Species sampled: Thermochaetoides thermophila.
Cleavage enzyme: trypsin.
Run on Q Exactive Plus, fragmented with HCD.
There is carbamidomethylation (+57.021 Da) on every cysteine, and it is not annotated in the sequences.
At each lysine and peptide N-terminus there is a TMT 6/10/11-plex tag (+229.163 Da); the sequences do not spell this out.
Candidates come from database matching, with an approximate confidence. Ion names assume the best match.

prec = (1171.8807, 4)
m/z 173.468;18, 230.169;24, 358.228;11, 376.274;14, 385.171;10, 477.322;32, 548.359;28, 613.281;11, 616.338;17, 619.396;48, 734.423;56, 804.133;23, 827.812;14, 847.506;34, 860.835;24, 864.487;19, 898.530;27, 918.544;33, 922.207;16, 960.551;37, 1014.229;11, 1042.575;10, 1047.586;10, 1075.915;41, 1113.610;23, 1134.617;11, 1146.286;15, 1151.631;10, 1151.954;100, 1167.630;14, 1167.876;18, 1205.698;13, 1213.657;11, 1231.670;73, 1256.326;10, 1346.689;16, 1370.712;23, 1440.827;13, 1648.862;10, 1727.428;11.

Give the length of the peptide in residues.
The peptide has 35 residues.

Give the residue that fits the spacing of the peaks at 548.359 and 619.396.
The difference is 71.037, which corresponds to alanine (A), residue mass 71.037.

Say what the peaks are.
- 376.274: y1
- 477.322: y2
- 548.359: y3
- 619.396: y4
- 734.423: y5
- 847.506: y6
- 918.544: y7
- 1047.586: y8
- 1134.617: y9
- 1231.670: y10
- 616.338: y10++
- 1346.689: y11
- 1167.630: y27+++
- 358.228: b1
- 1370.712: b10
- 864.487: b11++
- 1205.698: b15++
- 804.133: b15+++
- 827.812: b16+++
- 860.835: b17+++
- 898.530: b18+++
- 922.207: b19+++
- 960.551: b20+++
- 1075.915: b23+++
- 1113.610: b24+++
- 1727.428: b25++
- 1151.954: b25+++
- 1256.326: b28+++
- 1213.657: y10-H2O
- 385.171: internal PSEA
- 613.281: internal PSEALD
- 230.169: cleaved tag

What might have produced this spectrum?
- QIENLQTQADKPIKDAVIADCGELDPSEALDAATK, 0.99

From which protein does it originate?
peptidylprolyl isomerase (CTHT_0046150, G0S9J9, Chaetomium thermophilum), residues 162 to 196.

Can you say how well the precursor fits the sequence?
-3.2 ppm, based on a calculated m/z of 1171.8845.